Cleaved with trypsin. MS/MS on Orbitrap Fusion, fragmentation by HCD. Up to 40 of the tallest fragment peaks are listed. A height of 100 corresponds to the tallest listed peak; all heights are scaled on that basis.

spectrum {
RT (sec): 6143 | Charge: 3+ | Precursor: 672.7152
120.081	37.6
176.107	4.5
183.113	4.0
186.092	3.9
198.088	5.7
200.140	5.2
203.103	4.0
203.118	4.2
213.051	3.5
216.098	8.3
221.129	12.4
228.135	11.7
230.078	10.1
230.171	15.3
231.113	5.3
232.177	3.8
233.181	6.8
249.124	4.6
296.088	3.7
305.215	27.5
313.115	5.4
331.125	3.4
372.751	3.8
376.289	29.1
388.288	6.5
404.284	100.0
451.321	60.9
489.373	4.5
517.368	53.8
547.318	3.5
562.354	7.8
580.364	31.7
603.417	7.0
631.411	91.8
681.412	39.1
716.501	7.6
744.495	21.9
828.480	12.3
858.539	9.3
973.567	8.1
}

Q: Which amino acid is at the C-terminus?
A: Lysine, symbol K.

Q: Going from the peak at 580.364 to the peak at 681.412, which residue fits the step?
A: The interval measures 101.048 and matches threonine (T), residue mass 101.048.

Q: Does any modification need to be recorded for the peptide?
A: Yes. Modification entry: a TMTpro tag on the N-terminus and a TMTpro tag on K12.

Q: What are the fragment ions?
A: 451.321 y1 +K[TMTpro], 580.364 y2 +E, 681.412 y3 +T, 828.480 y4 +F, 404.284 b1 +[TMTpro]-V, 517.368 b2 +I, 631.411 b3 +N, 744.495 b4 +L, 858.539 b5 +N, 973.567 b6 +D, 562.354 y2-18, 376.289 a1, 489.373 a2, 603.417 a3, 716.501 a4, 198.088 int. NT-18, 200.140 int. IN-28, 216.098 int. NT, 221.129 int. TF-28, 228.135 int. IN, 230.078 int. ND, 231.113 int. TF-18, 249.124 int. TF, 313.115 int. DNT-18, 331.125 int. DNT, 120.081 imm. F, 305.215 cleaved tag

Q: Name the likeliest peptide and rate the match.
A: [TMTpro]-VINLNDNTFTEK[TMTpro] (0.99)

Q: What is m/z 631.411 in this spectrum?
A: The annotation at m/z 631.411 is b3, which stands for the first 3 residues (VIN), charge 1+.